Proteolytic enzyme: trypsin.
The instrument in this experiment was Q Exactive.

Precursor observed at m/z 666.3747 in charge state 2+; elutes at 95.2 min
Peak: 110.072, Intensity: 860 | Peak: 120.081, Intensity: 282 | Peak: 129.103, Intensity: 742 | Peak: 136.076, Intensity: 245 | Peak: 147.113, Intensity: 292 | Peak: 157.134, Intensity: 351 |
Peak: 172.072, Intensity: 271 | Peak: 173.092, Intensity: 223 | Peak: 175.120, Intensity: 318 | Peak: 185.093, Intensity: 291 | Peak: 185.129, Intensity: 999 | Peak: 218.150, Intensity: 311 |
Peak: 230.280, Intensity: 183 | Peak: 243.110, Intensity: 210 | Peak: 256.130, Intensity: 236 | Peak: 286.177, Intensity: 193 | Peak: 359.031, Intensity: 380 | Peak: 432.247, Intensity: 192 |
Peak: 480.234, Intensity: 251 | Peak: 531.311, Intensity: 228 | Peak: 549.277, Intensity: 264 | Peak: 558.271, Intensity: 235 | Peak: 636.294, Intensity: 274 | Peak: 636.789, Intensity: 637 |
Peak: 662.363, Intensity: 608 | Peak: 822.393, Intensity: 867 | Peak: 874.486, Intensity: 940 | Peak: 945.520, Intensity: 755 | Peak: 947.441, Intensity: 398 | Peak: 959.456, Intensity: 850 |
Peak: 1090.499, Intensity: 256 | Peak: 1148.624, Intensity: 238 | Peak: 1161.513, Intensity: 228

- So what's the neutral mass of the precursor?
  Multiplying (m/z − 1.00728) by 2 gives a neutral mass of 1330.735 Da.

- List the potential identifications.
  - IATTATEIVDVAK (prob. 0.99)

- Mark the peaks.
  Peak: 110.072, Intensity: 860 [none] | Peak: 120.081, Intensity: 282 [none] | Peak: 129.103, Intensity: 742 [y1-H2O] | Peak: 136.076, Intensity: 245 [none] | Peak: 147.113, Intensity: 292 [y1] | Peak: 157.134, Intensity: 351 [a2] |
Peak: 172.072, Intensity: 271 [none] | Peak: 173.092, Intensity: 223 [none] | Peak: 175.120, Intensity: 318 [none] | Peak: 185.093, Intensity: 291 [none] | Peak: 185.129, Intensity: 999 [b2] | Peak: 218.150, Intensity: 311 [y2] |
Peak: 230.280, Intensity: 183 [none] | Peak: 243.110, Intensity: 210 [none] | Peak: 256.130, Intensity: 236 [none] | Peak: 286.177, Intensity: 193 [b3] | Peak: 359.031, Intensity: 380 [none] | Peak: 432.247, Intensity: 192 [y4] |
Peak: 480.234, Intensity: 251 [none] | Peak: 531.311, Intensity: 228 [y5] | Peak: 549.277, Intensity: 264 [none] | Peak: 558.271, Intensity: 235 [none] | Peak: 636.294, Intensity: 274 [none] | Peak: 636.789, Intensity: 637 [none] |
Peak: 662.363, Intensity: 608 [none] | Peak: 822.393, Intensity: 867 [none] | Peak: 874.486, Intensity: 940 [y8] | Peak: 945.520, Intensity: 755 [y9] | Peak: 947.441, Intensity: 398 [none] | Peak: 959.456, Intensity: 850 [none] |
Peak: 1090.499, Intensity: 256 [none] | Peak: 1148.624, Intensity: 238 [none] | Peak: 1161.513, Intensity: 228 [none]

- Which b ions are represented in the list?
  b2 and b3.

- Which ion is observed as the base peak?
  m/z 185.129: b2, the first 2 residues (IA), charge 1+.

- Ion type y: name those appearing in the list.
  y1, y2, y4, y5, y8 and y9.

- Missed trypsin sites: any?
  Zero.